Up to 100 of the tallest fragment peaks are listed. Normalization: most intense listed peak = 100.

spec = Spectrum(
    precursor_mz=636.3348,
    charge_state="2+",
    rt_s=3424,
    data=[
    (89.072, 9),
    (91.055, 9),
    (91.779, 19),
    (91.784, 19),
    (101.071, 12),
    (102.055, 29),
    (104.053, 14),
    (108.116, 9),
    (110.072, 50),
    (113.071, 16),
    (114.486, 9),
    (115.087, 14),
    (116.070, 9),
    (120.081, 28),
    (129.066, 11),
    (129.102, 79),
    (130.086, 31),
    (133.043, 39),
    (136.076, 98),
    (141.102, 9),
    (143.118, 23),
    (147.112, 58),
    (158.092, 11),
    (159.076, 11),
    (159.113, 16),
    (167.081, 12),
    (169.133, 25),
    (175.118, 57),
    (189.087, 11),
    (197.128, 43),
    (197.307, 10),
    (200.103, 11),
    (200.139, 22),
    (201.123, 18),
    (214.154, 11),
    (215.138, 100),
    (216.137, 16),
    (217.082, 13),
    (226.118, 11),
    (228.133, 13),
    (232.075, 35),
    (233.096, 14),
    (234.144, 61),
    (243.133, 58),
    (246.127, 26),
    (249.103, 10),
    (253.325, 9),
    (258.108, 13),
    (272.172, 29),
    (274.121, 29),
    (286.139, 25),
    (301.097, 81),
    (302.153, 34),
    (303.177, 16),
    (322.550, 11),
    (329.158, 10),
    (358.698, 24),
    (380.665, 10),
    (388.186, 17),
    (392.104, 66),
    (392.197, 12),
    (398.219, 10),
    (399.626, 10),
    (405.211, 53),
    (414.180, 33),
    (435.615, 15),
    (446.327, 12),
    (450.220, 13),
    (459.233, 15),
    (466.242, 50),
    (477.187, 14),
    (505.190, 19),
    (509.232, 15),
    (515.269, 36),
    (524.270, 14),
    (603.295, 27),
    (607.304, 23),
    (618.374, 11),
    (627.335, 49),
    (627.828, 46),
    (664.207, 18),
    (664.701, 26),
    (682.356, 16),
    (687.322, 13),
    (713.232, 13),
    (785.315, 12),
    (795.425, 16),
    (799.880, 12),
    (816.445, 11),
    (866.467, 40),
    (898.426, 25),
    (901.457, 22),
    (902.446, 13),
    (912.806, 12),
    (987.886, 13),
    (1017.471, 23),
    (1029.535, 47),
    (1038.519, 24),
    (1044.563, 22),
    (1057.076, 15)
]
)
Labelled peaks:
* 215.138 = a2
* 136.076 = imm Y
* 129.102 = y1-H2O
* 234.144 = y2
* 147.112 = y1
* 243.133 = b2
* 627.335 = p-H2O++
* 1029.535 = y8
* 627.828 = p-NH3++
* 866.467 = y7
* 515.269 = y8++
* 130.086 = y1-NH3
* 102.055 = a1
* 1038.519 = b8
* 388.186 = b3-H2O
* 216.137 = y2-H2O
* 682.356 = y5
* 795.425 = y6
* 398.219 = y6++
Best match: ELYALRYESK
P(correct): 0.99
Mods: none | Theoretical neutral mass: 1270.6558 Da | Bond coverage: 6 of 9 | Species: Mus musculus | Order not shown by the fragments: E1-L2, R6-E8

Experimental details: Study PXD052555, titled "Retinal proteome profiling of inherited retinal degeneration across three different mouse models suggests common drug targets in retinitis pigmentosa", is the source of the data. The specimen is from Mus musculus. Conditions of this sample: material: retina; genotype: Pde6b rd10 homozygous; health: retinitis pigmentosa model; time: postnatal day 38; setting: dark rearing to postnatal day 28, then cyclic light rearing for 9 days; sex: male. The protein sample was treated with trypsin for digestion. These are HCD spectra acquired on Q Exactive.